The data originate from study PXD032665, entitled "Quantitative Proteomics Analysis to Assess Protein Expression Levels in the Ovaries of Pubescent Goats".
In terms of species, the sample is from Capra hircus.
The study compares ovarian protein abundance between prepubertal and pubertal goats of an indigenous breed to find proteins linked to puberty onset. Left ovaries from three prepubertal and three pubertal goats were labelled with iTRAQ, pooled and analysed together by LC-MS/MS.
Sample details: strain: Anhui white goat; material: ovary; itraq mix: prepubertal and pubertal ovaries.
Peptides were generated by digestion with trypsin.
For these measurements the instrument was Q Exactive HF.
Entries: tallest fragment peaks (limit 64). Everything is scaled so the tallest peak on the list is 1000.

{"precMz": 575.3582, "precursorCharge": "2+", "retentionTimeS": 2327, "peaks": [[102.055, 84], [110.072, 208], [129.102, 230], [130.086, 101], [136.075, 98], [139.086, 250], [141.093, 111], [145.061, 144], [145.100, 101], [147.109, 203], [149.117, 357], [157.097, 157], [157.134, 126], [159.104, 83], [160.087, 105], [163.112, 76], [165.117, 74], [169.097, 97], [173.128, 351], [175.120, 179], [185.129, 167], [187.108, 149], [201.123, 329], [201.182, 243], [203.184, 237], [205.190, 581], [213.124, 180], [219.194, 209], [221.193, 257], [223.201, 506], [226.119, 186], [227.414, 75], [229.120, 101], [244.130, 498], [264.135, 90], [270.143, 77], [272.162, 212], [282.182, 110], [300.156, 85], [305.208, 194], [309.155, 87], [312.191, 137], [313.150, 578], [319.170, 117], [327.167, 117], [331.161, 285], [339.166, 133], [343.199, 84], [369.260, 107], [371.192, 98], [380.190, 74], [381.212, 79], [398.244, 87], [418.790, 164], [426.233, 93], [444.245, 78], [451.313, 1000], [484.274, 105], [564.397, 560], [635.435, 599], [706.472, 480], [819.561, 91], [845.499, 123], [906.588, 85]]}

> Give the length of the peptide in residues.
It has 9 residues.

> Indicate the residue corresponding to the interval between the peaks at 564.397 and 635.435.
The gap is 71.038, which matches alanine (A), residue mass 71.037.

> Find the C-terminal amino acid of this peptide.
Lysine (K).

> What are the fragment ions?
  145.061 b2
  226.119 b3-H2O
  244.130 b3
  272.162 internal-SLA
  313.150 b4-H2O
  331.161 b4
  343.199 internal-SLAA
  426.233 b5-H2O
  444.245 b5
  451.313 y1
  564.397 y2
  635.435 y3
  706.472 y4
  819.561 y5
  906.588 y6

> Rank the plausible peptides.
SGVSLAALK(itraq8) [0.99]